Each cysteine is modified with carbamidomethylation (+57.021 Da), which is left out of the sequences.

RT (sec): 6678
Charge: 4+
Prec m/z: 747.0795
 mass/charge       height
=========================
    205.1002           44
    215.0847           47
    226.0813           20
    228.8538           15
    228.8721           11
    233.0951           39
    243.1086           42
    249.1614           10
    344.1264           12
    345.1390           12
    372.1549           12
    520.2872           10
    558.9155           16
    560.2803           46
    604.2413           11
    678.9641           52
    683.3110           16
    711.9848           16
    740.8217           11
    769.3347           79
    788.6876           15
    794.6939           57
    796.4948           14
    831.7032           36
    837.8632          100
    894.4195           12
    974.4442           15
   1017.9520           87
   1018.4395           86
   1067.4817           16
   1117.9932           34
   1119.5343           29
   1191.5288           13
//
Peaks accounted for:
| m/z | ion |
|---|---|
| 520.2872 | y4 |
| 560.2803 | y9++ |
| 683.3110 | y11++ +MD |
| 740.8217 | y12++ +D |
| 769.3347 | y13++ +G |
| 837.8632 | y14++ +H |
| 558.9155 | y14+++ |
| 894.4195 | y15++ +L |
| 974.4442 | y16++ +C |
| 1017.9520 | y17++ +S |
| 678.9641 | y17+++ |
| 1067.4817 | y18++ +V |
| 711.9848 | y18+++ |
| 1117.9932 | y19++ +T |
| 1191.5288 | y20++ +F |
| 794.6939 | y20+++ |
| 233.0951 | b2 +MT |
| 604.2413 | b5 +ENQ |
| 215.0847 | b2-H2O |
| 344.1264 | b3-H2O |
| 205.1002 | a2 |
| 243.1086 | int NQ |
| 345.1390 | int TEN |
Peptide candidates:
1. MTENQFTVSCLHGDMDQAERDTIMR [confident]
Molecular formula: C120H193N37O44S4 | Precursor mass error: +0.1 ppm | Share of listed intensity explained: 76% | Bonds covered: 13 of 24 | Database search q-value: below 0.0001 | From protein: Eukaryotic initiation factor 4A (inf-1, P27639) | Measured neutral mass: 2984.289 Da

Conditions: Sampled organism(s): Caenorhabditis elegans. Recorded for this sample: material: whole animals, neuronal proteins labelled by TurboID; genotype: pan-neuronal pkc-1(A160E) gain of function; pan-neuronal TurboID; time: young adult; extract: streptavidin-enriched proteins, total peptides. The proteins had been digested by trypsin. Acquisition details: instrument Q Exactive HF, fragmentation HCD.